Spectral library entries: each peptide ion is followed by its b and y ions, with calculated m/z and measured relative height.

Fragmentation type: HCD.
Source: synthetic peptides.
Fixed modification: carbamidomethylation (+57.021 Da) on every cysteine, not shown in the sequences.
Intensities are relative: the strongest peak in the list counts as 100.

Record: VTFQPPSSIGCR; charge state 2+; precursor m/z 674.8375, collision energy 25
- 175.119 1 y1
- 201.123 9 b2
- 335.150 1 y2
- 348.192 2 b3
- 388.690 2 y7^2
- 392.171 4 y3
- 437.216 41 y8^2
- 476.250 17 b4
- 501.245 2 y9^2
- 505.255 1 y4
- 573.303 2 b5
- 574.779 3 y10^2
- 592.287 1 y5
- 625.303 1 y11^2
- 670.356 1 b6
- 679.319 1 y6
- 776.372 11 y7
- 873.425 100 y8
- 957.504 1 b9
- 1001.483 5 y9
- 1148.552 4 y10

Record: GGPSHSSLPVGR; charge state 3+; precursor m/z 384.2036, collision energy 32
- 115.050 8 b2
- 175.119 22 y1
- 214.634 49 y4^2
- 232.140 19 y2
- 331.209 35 y3
- 426.738 6 y8^2
- 428.262 100 y4
- 436.194 3 b5
- 470.254 3 y9^2
- 518.780 7 y10^2
- 610.258 7 b7
- 715.410 8 y7
- 723.342 8 b8

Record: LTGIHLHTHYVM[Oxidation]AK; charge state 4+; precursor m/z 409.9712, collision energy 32
- 147.113 79 y1
- 215.139 28 b2
- 218.150 25 y2
- 365.185 33 y3
- 382.692 36 y6^2
- 418.213 83 y10^3
- 433.215 25 y7^2
- 455.908 17 y11^3
- 464.254 41 y4
- 474.915 54 y12^3
- 501.745 31 y8^2
- 508.598 100 y13^3
- 558.287 57 y9^2
- 626.816 53 y10^2
- 627.317 71 y5
- 764.376 24 y6

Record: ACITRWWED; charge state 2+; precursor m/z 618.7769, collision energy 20
- 134.045 7 y1
- 232.075 77 b2
- 263.087 33 y2
- 345.159 20 b3
- 446.207 6 b4
- 449.167 17 y3
- 487.737 16 b7^2
- 503.243 7 y7^2
- 552.258 100 b8^2
- 583.258 10 y8^2
- 602.308 33 b5
- 635.246 15 y4
- 788.387 30 b6
- 791.347 15 y5
- 892.395 54 y6
- 974.466 81 b7
- 1005.479 78 y7
- 1103.509 5 b8

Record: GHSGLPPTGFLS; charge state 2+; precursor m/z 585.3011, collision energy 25
- 106.050 1 y1
- 110.071 3 H immonium
- 195.088 5 b2
- 219.134 39 y2
- 275.143 1 b6^2
- 282.120 1 b3
- 323.669 1 b7^2
- 339.141 3 b4
- 366.202 2 y3
- 374.193 2 b8^2
- 402.704 18 b9^2
- 423.224 2 y4
- 452.225 54 b5
- 476.238 91 b10^2
- 524.271 6 y5
- 532.780 80 b11^2
- 549.278 7 b6
- 556.790 71 y11^2
- 621.324 6 y6
- 646.331 2 b7
- 718.377 56 y7
- 747.378 10 b8
- 804.400 44 b9
- 831.461 1 y8
- 951.468 100 b10
- 975.515 1 y10
- 1064.552 2 b11

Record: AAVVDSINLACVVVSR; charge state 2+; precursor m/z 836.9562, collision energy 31
- 143.081 20 b2
- 175.119 25 y1
- 242.150 100 b3
- 262.151 27 y2
- 341.218 18 b4
- 361.219 26 y3
- 456.245 10 b5
- 460.288 23 y4
- 543.277 16 b6
- 559.356 9 y5
- 716.385 7 y13^2
- 719.387 35 y6
- 790.424 82 y7
- 883.488 7 b9
- 903.508 28 y8
- 1017.551 91 y9
- 1130.635 22 y10
- 1217.667 33 y11
- 1332.694 59 y12
- 1431.762 17 y13

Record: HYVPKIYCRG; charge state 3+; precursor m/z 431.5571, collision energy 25
- 278.121 4 y4^2
- 301.130 17 b2
- 313.176 14 b5^2
- 334.663 12 y5^2
- 369.719 19 b6^2
- 392.171 22 y3
- 400.198 39 b3
- 447.237 29 y7^2
- 496.771 12 y8^2
- 555.234 100 y4
- 578.303 16 y9^2
- 625.346 13 b5
- 668.318 46 y5
- 796.413 5 y6
- 893.466 7 y7

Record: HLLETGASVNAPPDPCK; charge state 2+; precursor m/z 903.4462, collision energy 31
- 147.113 2 y1
- 251.150 74 b2
- 307.143 9 y2
- 364.234 16 b3
- 404.196 72 y3
- 493.277 14 b4
- 594.325 3 b5
- 616.276 8 y5
- 651.346 3 b6
- 713.329 100 y6
- 722.383 10 b7
- 784.366 14 y7
- 809.415 8 b8
- 898.409 11 y8
- 908.484 3 b9
- 997.477 3 y9
- 1022.527 10 b10
- 1084.509 9 y10
- 1093.564 28 b11
- 1190.616 3 b12
- 1212.568 12 y12
- 1313.615 14 y13
- 1402.696 10 b14
- 1442.658 10 y14
- 1555.742 22 y15
- 1668.826 2 y16

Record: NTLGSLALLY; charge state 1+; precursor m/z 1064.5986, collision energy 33
- 216.098 66 b2
- 295.165 16 y2
- 329.182 100 b3
- 386.203 42 b4
- 473.235 37 b5
- 586.320 40 b6
- 657.357 96 b7
- 770.441 48 b8

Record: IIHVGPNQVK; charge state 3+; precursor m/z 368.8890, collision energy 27
- 147.113 29 y1
- 182.621 1 b3^2
- 227.175 2 b2
- 232.155 1 b4^2
- 246.181 17 y2
- 260.666 5 b5^2
- 293.171 23 y5^2
- 309.192 2 b6^2
- 321.682 4 y6^2
- 364.234 51 b3
- 366.214 4 b7^2
- 371.216 2 y7^2
- 374.240 8 y3
- 430.243 3 b8^2
- 439.746 98 y8^2
- 463.303 6 b4
- 488.283 31 y4
- 496.288 59 y9^2
- 520.324 27 b5
- 585.336 30 y5
- 642.357 87 y6
- 731.420 5 b7
- 741.425 100 y7
- 859.478 2 b8
- 878.484 3 y8

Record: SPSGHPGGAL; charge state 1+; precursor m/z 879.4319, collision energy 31
- 414.235 67 y5
- 466.204 100 b5
- 551.294 7 y6
- 563.257 7 b6
- 608.315 10 y7
- 620.279 6 b7
- 677.300 10 b8
- 695.347 7 y8
- 748.337 20 b9

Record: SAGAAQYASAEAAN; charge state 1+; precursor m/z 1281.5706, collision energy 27
- 133.061 2 y1
- 159.076 2 b2
- 204.098 2 y2
- 216.098 3 b3
- 275.135 5 y3
- 287.135 16 b4
- 358.172 28 b5
- 404.178 6 y4
- 475.215 7 y5
- 486.231 43 b6
- 633.284 36 y7
- 649.294 99 b7
- 720.331 100 b8
- 796.347 30 y8
- 807.363 42 b9
- 878.400 42 b10
- 924.406 12 y9
- 995.443 3 y10
- 1007.443 74 b11
- 1078.480 63 b12
- 1123.501 5 y12
- 1149.517 39 b13